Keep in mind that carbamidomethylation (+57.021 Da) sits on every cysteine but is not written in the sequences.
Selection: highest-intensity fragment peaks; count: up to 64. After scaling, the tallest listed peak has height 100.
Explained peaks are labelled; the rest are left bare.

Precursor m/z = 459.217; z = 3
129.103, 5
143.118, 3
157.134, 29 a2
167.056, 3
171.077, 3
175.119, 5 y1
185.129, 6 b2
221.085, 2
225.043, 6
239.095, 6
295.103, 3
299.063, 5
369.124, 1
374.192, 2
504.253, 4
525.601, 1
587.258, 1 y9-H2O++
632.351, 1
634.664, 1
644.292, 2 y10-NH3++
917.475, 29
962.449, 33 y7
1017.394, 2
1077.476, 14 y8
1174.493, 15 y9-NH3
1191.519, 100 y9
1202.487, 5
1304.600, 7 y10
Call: ALNDCRENVER (confidence 99%)
Modifications: only the fixed ones
Monoisotopic mass: 1374.6310 Da
Share of listed intensity explained: 72%
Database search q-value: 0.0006
Order taken from the database: C5-E10

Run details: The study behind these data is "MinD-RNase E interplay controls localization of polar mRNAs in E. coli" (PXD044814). The sample is from Escherichia coli. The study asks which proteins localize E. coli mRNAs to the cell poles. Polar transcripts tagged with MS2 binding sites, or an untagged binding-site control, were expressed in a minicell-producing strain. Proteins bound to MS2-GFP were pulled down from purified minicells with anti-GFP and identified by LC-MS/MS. The proteins were cleaved with trypsin. MS/MS acquired on Q Exactive Plus. Note that fragments of known charge are reported as if singly charged.